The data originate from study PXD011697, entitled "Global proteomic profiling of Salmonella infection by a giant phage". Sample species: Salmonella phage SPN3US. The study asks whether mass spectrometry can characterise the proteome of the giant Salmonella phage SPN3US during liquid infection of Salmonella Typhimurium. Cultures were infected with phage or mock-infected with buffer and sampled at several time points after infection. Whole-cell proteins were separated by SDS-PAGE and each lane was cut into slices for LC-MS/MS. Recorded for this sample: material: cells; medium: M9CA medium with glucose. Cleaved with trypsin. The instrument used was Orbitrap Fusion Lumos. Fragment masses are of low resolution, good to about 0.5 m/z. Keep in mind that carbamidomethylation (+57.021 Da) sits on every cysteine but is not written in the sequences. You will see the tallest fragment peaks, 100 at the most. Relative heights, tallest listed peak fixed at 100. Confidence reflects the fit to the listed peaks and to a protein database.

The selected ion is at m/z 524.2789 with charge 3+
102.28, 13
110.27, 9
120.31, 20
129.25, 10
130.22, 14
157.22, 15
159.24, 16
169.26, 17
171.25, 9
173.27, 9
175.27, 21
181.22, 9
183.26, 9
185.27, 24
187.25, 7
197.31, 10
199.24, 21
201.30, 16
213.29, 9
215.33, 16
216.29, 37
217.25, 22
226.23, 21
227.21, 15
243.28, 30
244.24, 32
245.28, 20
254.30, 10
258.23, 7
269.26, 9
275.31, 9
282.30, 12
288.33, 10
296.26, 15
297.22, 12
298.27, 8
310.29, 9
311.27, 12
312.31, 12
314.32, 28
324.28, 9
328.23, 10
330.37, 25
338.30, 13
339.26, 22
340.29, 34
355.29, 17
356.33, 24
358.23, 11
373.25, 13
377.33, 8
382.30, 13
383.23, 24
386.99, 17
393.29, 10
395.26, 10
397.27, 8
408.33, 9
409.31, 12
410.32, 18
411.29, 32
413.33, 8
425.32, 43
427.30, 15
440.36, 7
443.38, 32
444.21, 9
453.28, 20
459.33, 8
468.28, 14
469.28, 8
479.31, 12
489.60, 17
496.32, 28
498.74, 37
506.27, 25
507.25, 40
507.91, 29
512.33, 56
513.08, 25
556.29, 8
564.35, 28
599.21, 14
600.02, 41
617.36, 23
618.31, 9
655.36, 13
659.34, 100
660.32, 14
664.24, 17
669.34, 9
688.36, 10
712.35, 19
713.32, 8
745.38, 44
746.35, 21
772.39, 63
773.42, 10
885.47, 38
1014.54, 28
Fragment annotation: 288.33 is y_2; 425.32 is y_3; 512.33 is y_4; 659.34 is y_5; 772.39 is y_6; 386.99 is y_6 2+; 258.23 is y_6 3+; 885.47 is y_7; 443.38 is y_7 2+; 1014.54 is y_8; 507.91 is y_8 2+; 564.35 is y_9 2+; 600.02 is y_10 2+; 187.25 is b_3 2+; 660.32 is y_5 isotope; 773.42 is y_6 isotope
Best candidate: NEEALELLFSHLR
Probability: 99%
Modifications: none; Elemental formula: C70H111N19O22; Mass error: -0.1 ppm; Matched intensity: 28%; Cleavages seen: 9 of 12; Precursor neutral mass: 1569.815 Da; Residues whose order the peaks leave open: N1-E3, L12-R13